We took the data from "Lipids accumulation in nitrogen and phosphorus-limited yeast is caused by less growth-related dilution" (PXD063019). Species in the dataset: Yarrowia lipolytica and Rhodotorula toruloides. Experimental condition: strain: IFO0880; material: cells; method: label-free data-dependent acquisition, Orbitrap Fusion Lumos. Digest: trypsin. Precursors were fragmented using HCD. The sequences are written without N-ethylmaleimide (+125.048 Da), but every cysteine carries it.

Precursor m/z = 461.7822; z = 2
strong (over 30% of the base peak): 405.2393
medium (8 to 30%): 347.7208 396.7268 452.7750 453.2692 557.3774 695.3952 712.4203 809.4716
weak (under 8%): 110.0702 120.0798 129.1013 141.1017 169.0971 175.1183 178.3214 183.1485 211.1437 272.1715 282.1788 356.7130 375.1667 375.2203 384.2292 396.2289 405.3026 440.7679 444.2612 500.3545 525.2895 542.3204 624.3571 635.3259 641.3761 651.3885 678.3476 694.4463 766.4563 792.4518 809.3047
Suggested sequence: LPAVNRPR (prob. 99%)
Modifications: none; Molecular formula: C40H71N15O10; Theoretical neutral mass: 921.5508 Da; Error: -1.1 ppm; Bond coverage: 6 of 7; Precursor neutral mass: 921.550 Da; Termini: one end was not made by the enzyme; Order taken from the database: N5-R6
Assigned peaks:
- 405.2393: y7^2
- 396.7268: y7-NH3^2
- 452.7750: prec-H2O^2
- 453.2692: prec-NH3^2
- 712.4203: y6
- 695.3952: y6-NH3
- 809.4716: y7
- 175.1183: y1
- 183.1485: a2
- 272.1715: y2
- 356.7130: y6^2
- 525.2895: y4-NH3
- 211.1437: b2
- 641.3761: y5
- 792.4518: y7-NH3
- 624.3571: y5-NH3
- 651.3885: b6
- 542.3204: y4
- 169.0971: internal PA
- 141.1017: internal PA-CO
- 282.1788: b3